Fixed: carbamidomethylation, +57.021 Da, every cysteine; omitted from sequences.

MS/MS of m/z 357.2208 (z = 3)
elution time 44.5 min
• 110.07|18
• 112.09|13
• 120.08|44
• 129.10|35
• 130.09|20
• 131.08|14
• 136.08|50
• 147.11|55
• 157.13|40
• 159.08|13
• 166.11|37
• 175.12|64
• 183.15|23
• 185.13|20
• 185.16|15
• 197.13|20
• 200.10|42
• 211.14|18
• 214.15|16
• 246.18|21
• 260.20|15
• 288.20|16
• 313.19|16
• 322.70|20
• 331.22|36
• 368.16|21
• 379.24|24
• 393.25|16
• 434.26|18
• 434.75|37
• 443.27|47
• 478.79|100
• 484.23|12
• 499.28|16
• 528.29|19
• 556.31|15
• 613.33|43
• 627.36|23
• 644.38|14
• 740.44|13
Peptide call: LAQIRINNK
Certainty: toss-up
Other contenders: LAQRIINNK [long shot]
Precursor neutral mass: 1068.641 Da
Labelled peaks (top candidate): 112.09 = imm R-NH3, 129.10 = y1-H2O, 130.09 = y1-NH3, 131.08 = y2(2+), 147.11 = y1, 157.13 = a2, 185.13 = b2, 200.10 = int(AQ), 313.19 = b3, 322.70 = y5(2+), 379.24 = y6(2+), 434.75 = y7-NH3(2+), 443.27 = y7(2+), 478.79 = y8(2+), 627.36 = y5-NH3, 644.38 = y5, 740.44 = y6-NH3

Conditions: The digestion used trypsin. Fragmentation by HCD; spectra measured on Orbitrap Exploris 480.